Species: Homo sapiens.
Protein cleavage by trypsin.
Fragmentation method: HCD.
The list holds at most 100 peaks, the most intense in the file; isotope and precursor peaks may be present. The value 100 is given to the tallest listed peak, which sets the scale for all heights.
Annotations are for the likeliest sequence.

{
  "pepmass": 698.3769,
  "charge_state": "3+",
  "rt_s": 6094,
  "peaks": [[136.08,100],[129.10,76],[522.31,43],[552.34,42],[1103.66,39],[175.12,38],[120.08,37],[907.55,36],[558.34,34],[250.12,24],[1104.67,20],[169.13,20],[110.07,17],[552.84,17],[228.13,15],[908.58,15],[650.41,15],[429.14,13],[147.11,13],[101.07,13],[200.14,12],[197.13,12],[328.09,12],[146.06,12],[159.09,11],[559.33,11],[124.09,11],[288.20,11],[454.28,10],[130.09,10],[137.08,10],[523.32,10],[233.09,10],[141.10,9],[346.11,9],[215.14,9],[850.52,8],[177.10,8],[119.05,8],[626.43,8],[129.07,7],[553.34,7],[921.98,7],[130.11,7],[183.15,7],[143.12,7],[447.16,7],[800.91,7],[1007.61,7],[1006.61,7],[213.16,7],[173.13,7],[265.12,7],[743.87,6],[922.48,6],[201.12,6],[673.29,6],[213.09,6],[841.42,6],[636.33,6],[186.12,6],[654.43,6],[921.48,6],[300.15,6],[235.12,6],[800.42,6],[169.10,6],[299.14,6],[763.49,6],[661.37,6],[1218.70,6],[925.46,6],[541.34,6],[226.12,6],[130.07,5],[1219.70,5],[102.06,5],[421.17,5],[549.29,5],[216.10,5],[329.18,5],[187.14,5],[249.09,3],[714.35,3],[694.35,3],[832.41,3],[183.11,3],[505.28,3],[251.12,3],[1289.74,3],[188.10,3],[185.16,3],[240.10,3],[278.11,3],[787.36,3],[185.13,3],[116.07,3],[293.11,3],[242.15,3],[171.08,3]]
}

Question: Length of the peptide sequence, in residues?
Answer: It has 19 residues.

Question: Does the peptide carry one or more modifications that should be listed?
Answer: Yes: oxidation on M3.

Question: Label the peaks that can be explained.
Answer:
mz,ion
175.12,y1 +R
288.20,y2 +L
522.31,y4 +PH
650.41,y5 +K
763.49,y6 +L
850.52,y7 +S
907.55,y8 +G
454.28,y8²⁺
1006.61,y9 +V
1103.66,y10 +P
552.34,y10²⁺
1218.70,y11 +D
1289.74,y12 +A
216.10,b2 +QS
505.28,y4-NH3
299.14,b3-CH4SO
346.11,b3-NH3
447.16,b4-NH3
673.29,b6-H2O
787.36,b7-NH3
101.07,a1
188.10,a2
300.15,int LAD
329.18,int TLN
110.07,imm(H)
523.32,y4 M+1
552.84,y10²⁺ M+1
553.34,y10²⁺ M+2
1007.61,y9 M+1
1104.67,y10 M+1
1219.70,y11 M+1

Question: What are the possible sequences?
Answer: QSM[+15.9949]TLNLADPVGSLKPHLR (prob. 0.99)

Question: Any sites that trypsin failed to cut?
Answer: Zero.

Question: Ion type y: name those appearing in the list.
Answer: y1, y2, y4, y5, y6, y7, y8, y9, y10, y11 and y12.

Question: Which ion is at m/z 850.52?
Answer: It is y7 at m/z 850.52: the last 7 residues (SLKPHLR), charge 1+.

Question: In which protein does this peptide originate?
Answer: Transcription factor Jun (JUN, P05412), residues 36 to 54.